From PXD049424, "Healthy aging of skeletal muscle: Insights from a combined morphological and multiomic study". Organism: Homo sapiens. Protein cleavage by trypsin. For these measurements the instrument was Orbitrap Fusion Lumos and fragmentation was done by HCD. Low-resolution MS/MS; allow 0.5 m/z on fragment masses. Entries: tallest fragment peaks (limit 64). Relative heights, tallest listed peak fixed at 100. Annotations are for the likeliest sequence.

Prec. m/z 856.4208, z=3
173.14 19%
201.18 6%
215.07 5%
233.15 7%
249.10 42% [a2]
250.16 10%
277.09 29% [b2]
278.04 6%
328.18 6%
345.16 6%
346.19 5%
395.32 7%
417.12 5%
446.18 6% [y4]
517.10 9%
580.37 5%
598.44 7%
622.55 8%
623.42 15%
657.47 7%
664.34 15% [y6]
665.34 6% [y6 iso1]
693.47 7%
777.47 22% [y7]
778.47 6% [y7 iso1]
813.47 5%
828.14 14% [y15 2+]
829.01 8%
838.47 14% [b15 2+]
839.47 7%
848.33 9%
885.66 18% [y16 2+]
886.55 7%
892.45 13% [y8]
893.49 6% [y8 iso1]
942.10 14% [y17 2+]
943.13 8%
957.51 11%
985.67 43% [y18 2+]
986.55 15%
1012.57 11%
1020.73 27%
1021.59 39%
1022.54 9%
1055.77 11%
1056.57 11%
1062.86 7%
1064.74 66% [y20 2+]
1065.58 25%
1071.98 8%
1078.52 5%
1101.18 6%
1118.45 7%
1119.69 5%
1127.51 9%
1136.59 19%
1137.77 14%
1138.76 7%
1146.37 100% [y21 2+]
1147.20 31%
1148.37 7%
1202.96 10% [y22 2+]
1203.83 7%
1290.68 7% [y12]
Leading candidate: YLYSASIDLNDGNVQDIFALASR with a sodium ion in place of a proton (+21.982 Da) (unlocalised)
Reliability: 90%
Also possible: -
Organism: Homo sapiens